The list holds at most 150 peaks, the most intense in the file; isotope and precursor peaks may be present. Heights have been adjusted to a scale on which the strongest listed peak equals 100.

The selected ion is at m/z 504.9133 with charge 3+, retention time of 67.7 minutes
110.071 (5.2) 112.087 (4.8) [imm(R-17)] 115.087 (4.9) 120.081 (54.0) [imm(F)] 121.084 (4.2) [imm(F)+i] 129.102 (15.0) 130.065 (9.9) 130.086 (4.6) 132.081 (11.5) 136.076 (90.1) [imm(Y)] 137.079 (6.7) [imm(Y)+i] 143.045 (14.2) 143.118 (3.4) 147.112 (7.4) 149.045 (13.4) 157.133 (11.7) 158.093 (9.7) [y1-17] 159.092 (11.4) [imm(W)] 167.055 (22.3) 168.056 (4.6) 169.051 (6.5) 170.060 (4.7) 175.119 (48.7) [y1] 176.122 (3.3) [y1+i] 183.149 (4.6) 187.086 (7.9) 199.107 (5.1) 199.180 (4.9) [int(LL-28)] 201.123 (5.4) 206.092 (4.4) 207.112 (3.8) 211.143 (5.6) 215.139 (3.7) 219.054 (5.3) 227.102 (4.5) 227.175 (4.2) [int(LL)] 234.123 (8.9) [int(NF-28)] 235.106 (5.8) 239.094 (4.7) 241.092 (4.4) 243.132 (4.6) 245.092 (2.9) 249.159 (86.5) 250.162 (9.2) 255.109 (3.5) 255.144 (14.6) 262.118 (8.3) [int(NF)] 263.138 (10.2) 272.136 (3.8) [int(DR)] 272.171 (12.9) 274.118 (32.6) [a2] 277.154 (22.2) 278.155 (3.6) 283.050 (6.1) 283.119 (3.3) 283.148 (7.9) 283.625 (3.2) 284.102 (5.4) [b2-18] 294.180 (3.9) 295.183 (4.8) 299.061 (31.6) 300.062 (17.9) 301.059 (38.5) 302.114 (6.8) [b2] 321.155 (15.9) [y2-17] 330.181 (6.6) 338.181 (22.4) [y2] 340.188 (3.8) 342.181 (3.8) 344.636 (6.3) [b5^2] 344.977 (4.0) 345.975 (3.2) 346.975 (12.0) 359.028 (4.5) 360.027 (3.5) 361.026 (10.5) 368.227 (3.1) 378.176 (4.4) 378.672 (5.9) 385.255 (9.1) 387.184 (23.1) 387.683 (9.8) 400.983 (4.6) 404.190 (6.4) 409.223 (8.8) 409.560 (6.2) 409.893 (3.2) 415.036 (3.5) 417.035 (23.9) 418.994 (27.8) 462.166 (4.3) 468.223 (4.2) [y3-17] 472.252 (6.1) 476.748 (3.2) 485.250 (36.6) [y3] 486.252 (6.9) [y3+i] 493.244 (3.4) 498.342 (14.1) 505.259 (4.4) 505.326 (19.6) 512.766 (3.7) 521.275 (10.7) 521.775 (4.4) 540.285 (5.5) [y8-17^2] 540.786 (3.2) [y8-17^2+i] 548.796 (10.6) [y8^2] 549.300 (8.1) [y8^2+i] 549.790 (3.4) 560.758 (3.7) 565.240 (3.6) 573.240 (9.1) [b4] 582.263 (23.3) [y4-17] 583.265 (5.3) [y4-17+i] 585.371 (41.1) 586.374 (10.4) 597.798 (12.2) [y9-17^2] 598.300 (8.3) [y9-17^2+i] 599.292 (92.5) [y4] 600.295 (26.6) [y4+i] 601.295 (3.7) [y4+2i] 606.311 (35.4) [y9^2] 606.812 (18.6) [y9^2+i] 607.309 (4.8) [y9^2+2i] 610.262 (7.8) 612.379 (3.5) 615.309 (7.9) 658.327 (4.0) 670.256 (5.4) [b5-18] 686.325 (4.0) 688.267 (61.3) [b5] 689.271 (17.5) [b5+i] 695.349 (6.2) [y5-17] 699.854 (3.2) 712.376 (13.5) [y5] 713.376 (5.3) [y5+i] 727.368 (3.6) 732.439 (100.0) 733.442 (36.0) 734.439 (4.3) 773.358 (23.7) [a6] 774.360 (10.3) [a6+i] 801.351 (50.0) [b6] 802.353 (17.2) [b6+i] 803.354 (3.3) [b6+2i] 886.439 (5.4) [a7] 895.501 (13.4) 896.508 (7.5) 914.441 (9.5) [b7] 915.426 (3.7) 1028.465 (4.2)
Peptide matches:
1) DWDRDLLNFYR	firm
Molecular formula: C69H97N19O20; Monoisotopic mass: 1511.7157 Da; Mass error: +1.5 ppm; Explained intensity: 47%; Backbone bonds with an ion: 9 of 10; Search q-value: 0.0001
Probably co-isolated: LYFSLLPR, charge 2, m/z 504.80; its peaks: y2 272.17, b2 277.15, y3 385.26, y4 498.34, y5 585.37, y6 732.44, y7 895.50

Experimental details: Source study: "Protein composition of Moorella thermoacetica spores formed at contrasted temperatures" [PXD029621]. Species of origin: Moorella thermoacetica ATCC 39073. Conditions of this sample: strain: ATCC 39073; material: spores; treatment: sporulation at 55 °C; medium: meat liver agar; extract: total spore protein extract. The proteins underwent trypsin digestion. Fragment spectra were generated by HCD and measured on Exactive Plus.